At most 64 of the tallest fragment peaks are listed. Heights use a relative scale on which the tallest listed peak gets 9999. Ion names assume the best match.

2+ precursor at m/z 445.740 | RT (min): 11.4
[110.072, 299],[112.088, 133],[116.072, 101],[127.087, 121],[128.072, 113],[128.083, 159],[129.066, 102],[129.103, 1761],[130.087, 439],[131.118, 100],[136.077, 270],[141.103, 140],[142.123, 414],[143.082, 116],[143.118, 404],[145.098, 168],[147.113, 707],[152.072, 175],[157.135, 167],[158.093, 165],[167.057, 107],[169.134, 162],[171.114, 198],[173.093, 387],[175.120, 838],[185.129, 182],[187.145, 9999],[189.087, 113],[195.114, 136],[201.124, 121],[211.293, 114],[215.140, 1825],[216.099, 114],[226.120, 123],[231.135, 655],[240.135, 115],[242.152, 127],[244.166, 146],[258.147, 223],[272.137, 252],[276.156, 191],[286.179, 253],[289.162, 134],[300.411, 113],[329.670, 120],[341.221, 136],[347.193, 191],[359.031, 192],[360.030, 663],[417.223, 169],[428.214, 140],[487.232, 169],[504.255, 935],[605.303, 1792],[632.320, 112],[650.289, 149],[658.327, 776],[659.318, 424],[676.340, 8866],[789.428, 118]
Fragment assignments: y1 +R 175.120, y2 +N 289.162, y3 +Q 417.223, y4 +S 504.255, y5 +T 605.303, y6 +A 676.340, y7 +I 789.428, b2 +TI 215.140, b3 +A 286.179, y1-NH3 158.093, y2-NH3 272.137, y4-NH3 487.232, y6-H2O 658.327, y6-NH3 659.318, y6-H2O 2+ 329.670, a2 187.145, int AT-CO 145.098, int IA-CO 157.135, int AT 173.093, int IA 185.129, int TS 189.087, int SQ 216.099, imm. R-NH3 112.088
Peptide call: TIATSQNR - very strong
Chemical formula: C35H63N13O14
Explained intensity: 75%
Cleavages seen: 7 of 7
Protein match: Prohibitin-2 (PHB2, Q99623)
Protein positions: 263-270
Taxon: Homo sapiens
Precursor neutral mass: 889.465 Da

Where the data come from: Material from Homo sapiens was analysed. Enzyme used for proteolysis: trypsin. Setup: Q Exactive, HCD.